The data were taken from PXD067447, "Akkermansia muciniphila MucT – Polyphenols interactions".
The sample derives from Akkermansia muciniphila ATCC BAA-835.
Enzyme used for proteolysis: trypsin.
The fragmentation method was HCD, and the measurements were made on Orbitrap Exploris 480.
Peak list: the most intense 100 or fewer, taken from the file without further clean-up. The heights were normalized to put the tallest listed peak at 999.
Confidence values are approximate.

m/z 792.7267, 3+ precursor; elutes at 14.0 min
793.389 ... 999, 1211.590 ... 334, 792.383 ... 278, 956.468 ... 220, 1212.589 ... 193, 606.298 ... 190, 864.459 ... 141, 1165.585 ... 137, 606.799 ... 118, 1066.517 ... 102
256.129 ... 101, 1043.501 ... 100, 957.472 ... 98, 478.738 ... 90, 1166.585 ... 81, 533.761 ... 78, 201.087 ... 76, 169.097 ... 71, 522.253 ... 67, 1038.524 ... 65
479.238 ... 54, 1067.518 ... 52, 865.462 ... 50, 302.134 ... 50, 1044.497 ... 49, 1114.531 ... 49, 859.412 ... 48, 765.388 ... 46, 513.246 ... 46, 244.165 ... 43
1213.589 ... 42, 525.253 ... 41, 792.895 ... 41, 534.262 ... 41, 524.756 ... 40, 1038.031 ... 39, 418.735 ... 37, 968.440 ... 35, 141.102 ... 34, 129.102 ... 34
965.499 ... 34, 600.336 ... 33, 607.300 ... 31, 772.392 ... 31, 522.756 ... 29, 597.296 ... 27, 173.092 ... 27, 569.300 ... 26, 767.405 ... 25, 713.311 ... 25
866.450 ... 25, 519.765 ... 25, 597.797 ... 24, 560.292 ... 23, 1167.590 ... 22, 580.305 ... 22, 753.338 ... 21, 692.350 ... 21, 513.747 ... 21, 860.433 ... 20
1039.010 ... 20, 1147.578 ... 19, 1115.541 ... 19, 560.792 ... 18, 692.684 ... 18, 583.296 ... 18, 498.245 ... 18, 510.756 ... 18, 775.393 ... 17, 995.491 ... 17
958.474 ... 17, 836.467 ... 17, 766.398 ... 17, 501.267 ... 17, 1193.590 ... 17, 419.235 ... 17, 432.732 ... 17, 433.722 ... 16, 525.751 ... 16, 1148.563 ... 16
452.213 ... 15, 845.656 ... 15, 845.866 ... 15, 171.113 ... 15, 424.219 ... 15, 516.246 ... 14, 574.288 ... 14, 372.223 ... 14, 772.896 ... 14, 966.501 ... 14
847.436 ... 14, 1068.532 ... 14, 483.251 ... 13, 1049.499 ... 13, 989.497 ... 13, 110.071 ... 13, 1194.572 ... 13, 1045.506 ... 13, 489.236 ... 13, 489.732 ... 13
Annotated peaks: 244.17 -> y2, 372.22 -> y3, 501.27 -> y4, 600.34 -> y5, 859.41 -> y8, 956.47 -> y9, 478.74 -> y9^2+, 1043.50 -> y10, 522.25 -> y10^2+, 1114.53 -> y11, 1211.59 -> y12, 606.30 -> y12^2+, 989.50 -> y19^2+, 1038.03 -> y20^2+, 692.35 -> y20^3+, 201.09 -> b2, 302.13 -> b3, 753.34 -> b7, 498.25 -> b9^2+, 1066.52 -> b10, 533.76 -> b10^2+, 1165.59 -> b11, 583.30 -> b11^2+, 129.10 -> y1-H2O, 483.25 -> y4-H2O, 513.25 -> y10-H2O^2+, 1193.59 -> y12-H2O, 1194.57 -> y12-NH3, 597.30 -> y12-H2O^2+, 489.24 -> b9-H2O^2+, 489.73 -> b9-NH3^2+, 1049.50 -> b10-NH3, 524.76 -> b10-H2O^2+, 525.25 -> b10-NH3^2+, 1147.58 -> b11-H2O, 1148.56 -> b11-NH3, 574.29 -> b11-H2O^2+, 173.09 -> a2, 1038.52 -> a10, 141.10 -> internal-PA-CO, 169.10 -> internal-PA, 171.11 -> internal-AV, 256.13 -> internal-PAS, 452.21 -> internal-PPEQ, 580.31 -> internal-PPEQK, 479.24 -> y9^2+ 13C, 513.75 -> y10-H2O^2+ 13C, 522.76 -> y10^2+ 13C, 525.75 -> b10-NH3^2+ 13C, 534.26 -> b10^2+ 13C, 597.80 -> y12-H2O^2+ 13C, 606.80 -> y12^2+ 13C, 607.30 -> y12^2+ 13C2, 692.68 -> y20^3+ 13C, 957.47 -> y9 13C, 958.47 -> y9 13C2, 1044.50 -> y10 13C, 1045.51 -> y10 13C2, 1067.52 -> b10 13C, 1115.54 -> y11 13C, 1166.59 -> b11 13C, 1167.59 -> b11 13C2, 1212.59 -> y12 13C, 1213.59 -> y12 13C2
Ranked matches:
#1 AETPPEQKNAVPASPSGDVEQPK, near certain, 99%
Monoisotopic mass: 2375.1605 Da
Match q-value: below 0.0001